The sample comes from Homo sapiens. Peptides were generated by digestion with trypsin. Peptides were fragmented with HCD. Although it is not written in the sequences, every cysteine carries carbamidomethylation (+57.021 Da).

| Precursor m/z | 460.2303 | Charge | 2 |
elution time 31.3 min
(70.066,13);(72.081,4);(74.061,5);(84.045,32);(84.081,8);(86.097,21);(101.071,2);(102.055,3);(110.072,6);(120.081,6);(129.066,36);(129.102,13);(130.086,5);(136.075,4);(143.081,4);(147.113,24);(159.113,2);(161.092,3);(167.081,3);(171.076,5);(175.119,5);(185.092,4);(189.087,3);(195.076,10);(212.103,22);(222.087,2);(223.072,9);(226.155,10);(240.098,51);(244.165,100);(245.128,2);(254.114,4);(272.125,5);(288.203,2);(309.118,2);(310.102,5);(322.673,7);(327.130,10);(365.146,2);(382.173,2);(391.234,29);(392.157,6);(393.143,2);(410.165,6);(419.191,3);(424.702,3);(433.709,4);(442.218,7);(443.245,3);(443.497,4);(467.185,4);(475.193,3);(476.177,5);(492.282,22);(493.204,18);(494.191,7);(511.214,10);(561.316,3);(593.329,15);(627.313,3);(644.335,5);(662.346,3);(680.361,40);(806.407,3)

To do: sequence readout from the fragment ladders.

The precursor, m/z 460.2303 with charge state 2+, has neutral mass 918.446 Da.

y ladder (C-terminus first), start = water + proton (19.018):
y1 147.113: +128.095 = K
y2 244.165: +97.052 = P
y3 391.234: +147.069 = F
y4 492.282: +101.048 = T
y5 593.329: +101.047 = T
y6 680.361: +87.032 = S
Last y ion to whole peptide (MH+): 239.09 = a gap that this step does not resolve

b ladder as read from the N-terminus, with a proton (1.007) as the base:
b ion 240.098: +239.091 = a gap that this step does not resolve
b ion 327.130: +87.032 = S

From these steps alone: (239.091 Da)STTFPK.

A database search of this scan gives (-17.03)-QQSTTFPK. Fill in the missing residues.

(-17.03)-QQ weighs 239.091, for the gap of 239.091.
Calculated mass 918.445 Da; observed 918.446 Da.

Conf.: confident
Labelled peaks:
244.165  y2
240.098  b2
680.361  y6
84.045  a1
391.234  y3
147.113  y1
492.282  y4
212.103  a2
593.329  y5
70.066  immonium P
129.102  y1-H2O
511.214  b5-H2O
327.130  b3
226.155  y2-H2O
223.072  b2-NH3
84.081  immonium K-NH3
120.081  immonium F
410.165  b4-H2O
130.086  y1-NH3
171.076  int. ST-H2O
310.102  b3-NH3
74.061  immonium T
161.092  int. ST-CO
189.087  int. ST
662.346  y6-H2O
101.071  immonium Q
222.087  b2-H2O
309.118  b3-H2O
245.128  int. FP